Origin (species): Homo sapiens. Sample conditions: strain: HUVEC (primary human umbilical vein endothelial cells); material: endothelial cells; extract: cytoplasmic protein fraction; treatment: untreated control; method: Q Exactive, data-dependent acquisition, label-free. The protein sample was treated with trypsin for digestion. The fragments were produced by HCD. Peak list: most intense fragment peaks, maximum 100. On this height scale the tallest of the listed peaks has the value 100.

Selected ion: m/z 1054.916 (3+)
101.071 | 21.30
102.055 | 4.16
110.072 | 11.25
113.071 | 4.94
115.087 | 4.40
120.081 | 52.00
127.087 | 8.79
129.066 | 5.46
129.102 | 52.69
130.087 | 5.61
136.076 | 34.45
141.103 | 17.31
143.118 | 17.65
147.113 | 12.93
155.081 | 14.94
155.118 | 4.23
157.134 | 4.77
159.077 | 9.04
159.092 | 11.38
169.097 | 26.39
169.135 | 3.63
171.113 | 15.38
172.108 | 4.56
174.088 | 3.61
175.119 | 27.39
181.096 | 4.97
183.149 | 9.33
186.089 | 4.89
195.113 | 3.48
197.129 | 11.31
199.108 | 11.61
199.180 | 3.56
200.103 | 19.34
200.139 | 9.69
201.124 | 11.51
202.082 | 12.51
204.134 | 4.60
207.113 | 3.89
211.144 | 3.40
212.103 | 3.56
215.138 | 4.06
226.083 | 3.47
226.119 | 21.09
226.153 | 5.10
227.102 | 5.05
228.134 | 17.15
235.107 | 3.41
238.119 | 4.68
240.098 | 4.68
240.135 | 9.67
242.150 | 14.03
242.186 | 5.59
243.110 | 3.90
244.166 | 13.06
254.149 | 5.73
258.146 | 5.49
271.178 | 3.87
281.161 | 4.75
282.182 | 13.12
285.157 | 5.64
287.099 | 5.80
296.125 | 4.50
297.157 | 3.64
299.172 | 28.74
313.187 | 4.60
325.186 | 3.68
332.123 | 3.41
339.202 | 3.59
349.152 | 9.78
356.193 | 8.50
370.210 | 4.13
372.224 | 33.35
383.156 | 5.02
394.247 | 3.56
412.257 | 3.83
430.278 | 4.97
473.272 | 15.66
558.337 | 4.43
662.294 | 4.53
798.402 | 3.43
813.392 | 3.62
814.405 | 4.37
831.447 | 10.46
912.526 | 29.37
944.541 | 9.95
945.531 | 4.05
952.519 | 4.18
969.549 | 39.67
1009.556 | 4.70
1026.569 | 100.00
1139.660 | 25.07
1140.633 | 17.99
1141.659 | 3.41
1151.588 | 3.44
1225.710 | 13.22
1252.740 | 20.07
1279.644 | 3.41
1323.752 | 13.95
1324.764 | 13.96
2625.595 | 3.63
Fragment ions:
ion	m/z
y1 +R	175.119
y4 +GVV	430.278
y5 +Q	558.337
y9	912.526
y10 +G	969.549
y11 +G	1026.569
y12 +L	1139.660
y13 +I	1252.740
b2 +QA	200.103
b3 +V	299.172
b4 +L	412.257
y10-NH3	952.519
b3-H2O	281.161
b4-H2O	394.247
a1	101.071
a2	172.108
a3	271.178
int. GSG	202.082
int. GGP	212.103
int. LGG	228.134
int. GTV-H2O	240.135
int. LGA	242.150
int. GTV	258.146
int. NLG	285.157
int. LGAA	313.187
int. LGGP	325.186
int. LQN	356.193
int. QLQ	370.210
Proposed peptides: {"QAVLKGM(ox)GSGQLQNLGAAVAILGGPGTVQGVVR": "good"}
Chemical formula: C136H236N42O42S
Matched intensity: 38%
Bond coverage: 11 of 32
Neutral mass: 3161.726 Da
Order not shown by the fragments: Q1-A2, K5-A20, P25-V28, G30-V32